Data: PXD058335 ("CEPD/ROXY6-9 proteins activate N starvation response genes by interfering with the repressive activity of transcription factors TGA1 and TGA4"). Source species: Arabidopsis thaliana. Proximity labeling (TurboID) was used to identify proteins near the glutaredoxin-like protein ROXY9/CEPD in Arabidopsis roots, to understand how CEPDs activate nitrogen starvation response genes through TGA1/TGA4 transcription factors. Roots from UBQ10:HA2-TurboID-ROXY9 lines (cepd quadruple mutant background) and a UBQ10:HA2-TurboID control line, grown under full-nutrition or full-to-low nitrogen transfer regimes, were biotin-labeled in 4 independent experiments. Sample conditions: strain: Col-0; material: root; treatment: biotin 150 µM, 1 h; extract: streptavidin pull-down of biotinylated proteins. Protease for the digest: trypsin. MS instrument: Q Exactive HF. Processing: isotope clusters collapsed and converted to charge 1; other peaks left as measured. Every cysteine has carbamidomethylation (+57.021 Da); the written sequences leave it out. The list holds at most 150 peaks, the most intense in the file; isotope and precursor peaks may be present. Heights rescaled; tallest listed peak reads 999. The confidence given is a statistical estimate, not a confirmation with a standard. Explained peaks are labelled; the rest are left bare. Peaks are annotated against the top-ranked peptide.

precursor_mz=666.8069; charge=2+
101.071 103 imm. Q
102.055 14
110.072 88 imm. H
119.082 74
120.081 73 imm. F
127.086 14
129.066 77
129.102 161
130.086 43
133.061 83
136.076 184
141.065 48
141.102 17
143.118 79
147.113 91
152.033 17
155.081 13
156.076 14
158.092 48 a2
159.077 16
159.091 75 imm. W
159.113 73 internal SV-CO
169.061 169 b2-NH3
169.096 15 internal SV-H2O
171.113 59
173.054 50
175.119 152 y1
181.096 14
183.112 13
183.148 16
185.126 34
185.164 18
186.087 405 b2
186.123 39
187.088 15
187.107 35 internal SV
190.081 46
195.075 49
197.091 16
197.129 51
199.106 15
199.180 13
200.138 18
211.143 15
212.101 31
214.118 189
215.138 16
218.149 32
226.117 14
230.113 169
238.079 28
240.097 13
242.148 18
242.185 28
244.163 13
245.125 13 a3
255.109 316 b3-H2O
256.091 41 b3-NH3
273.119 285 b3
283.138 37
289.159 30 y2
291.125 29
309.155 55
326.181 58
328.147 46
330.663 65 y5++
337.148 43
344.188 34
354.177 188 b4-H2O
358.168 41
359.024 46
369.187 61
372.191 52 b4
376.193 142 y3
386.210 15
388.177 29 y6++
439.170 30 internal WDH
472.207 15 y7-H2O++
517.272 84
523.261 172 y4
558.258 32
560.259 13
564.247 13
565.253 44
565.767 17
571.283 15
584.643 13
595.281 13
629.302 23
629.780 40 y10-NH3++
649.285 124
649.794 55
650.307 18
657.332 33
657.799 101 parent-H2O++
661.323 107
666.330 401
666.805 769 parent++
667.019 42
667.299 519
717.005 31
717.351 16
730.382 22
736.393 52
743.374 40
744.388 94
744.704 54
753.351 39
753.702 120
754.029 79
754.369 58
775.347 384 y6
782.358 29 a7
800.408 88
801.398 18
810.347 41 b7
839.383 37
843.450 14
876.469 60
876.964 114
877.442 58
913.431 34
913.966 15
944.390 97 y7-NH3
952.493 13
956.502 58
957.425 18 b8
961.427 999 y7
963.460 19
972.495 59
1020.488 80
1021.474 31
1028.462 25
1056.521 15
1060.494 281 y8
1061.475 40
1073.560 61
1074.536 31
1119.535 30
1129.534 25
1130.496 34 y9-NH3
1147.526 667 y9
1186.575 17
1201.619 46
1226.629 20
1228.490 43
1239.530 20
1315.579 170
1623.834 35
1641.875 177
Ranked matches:
1. GQSVWDHFSNR: almost certain
Modifications: none
Molecular formula: C58H81N19O18
Share of listed intensity explained: 50%
Backbone bonds with an ion: 9 of 10
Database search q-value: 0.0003
Measured neutral mass: 1331.599 Da
Order not fixed by the main ion series: G1-Q2